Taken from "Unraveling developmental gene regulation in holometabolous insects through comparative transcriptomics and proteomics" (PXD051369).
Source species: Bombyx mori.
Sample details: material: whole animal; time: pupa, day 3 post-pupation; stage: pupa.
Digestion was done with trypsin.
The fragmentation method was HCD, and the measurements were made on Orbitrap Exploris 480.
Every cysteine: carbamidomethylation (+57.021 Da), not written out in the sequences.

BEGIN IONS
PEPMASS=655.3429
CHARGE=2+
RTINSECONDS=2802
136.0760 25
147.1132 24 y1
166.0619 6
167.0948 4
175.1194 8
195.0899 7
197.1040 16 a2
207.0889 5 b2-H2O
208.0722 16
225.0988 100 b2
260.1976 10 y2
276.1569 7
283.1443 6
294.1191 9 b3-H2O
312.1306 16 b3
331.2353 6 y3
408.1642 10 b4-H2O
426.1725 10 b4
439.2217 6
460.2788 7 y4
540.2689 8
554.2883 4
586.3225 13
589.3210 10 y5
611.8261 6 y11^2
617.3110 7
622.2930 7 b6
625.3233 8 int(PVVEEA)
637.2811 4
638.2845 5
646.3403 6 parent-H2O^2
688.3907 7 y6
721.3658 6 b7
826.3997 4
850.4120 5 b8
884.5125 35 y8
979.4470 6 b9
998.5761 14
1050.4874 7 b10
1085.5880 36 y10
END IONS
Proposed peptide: SHSNPVVEEALK
Certainty: 99%
PTMs: none; Elemental formula: C56H92N16O20; Theoretical neutral mass: 1308.6674 Da; Backbone bonds with an ion: 10 of 11; Observed mass: 1308.671 Da